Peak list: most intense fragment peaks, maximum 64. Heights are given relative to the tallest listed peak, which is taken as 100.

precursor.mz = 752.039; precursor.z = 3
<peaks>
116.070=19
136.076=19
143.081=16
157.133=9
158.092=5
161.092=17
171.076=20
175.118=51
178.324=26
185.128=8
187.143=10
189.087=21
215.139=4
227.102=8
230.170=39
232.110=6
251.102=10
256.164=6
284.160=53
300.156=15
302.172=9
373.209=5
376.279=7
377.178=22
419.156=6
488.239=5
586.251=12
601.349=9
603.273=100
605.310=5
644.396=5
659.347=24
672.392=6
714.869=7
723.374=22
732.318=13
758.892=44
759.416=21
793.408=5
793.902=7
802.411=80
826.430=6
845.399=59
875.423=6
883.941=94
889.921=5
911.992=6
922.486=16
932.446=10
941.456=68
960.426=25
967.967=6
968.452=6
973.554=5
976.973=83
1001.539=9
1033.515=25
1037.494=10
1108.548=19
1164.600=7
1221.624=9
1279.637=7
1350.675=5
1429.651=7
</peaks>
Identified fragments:
m/z 603.27: y5
m/z 883.94: y13++
m/z 976.97: y15++
m/z 802.41: y12++
m/z 941.46: y14++
m/z 845.40: y7
m/z 284.16: b3-H2O
m/z 175.12: y1
m/z 758.89: y11++
m/z 230.17: whole tag
m/z 1033.52: y16++
m/z 960.43: y8
m/z 659.35: y9++
m/z 377.18: y3
m/z 723.37: y10++
m/z 189.09: b2
m/z 171.08: b2-H2O
m/z 136.08: immonium Y
m/z 161.09: a2
m/z 300.16: internal LAD
m/z 732.32: y6
m/z 586.25: y5-NH3
m/z 251.10: internal YS
m/z 932.45: y14-H2O++
m/z 187.14: internal TL-CO
m/z 601.35: internal QK[+229.1629]D
m/z 302.17: b3
m/z 157.13: internal LA-CO
m/z 185.13: internal LA
m/z 227.10: internal EP
m/z 714.87: y10-NH3++
m/z 793.90: y12-NH3++
m/z 967.97: y15-H2O++
m/z 672.39: internal AQK[+229.1629]D
m/z 875.42: y13-NH3++
m/z 968.45: y15-NH3++
m/z 826.43: b13++
m/z 158.09: y1-NH3
m/z 488.24: b5
m/z 793.41: y12-H2O++
m/z 644.40: internal SAQK[+229.1629]
m/z 373.21: b4
m/z 215.14: internal TL
Assignment: STLADYSAQK[+229.1629]DLEPESDR - 99%
PTMs: a TMT 6/10/11-plex tag on K10; Chemical formula: C92[13C]4H153N24[15N]O37; Monoisotopic mass: 2253.0964 Da; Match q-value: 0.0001; From protein: Apoptotic chromatin condensation inducer in the nucleus (ACIN1, Q9UKV3); Protein positions: 507-524

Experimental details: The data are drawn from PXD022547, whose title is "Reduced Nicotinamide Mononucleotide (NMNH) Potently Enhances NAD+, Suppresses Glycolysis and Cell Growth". In terms of species, the sample is from Homo sapiens. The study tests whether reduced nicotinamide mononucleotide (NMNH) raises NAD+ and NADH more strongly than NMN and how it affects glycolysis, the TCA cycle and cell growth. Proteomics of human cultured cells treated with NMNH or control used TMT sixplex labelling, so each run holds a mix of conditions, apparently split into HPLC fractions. The sample: material: cultured cells. Protein cleavage by trypsin. Data were collected with HCD fragmentation on Orbitrap Fusion Lumos.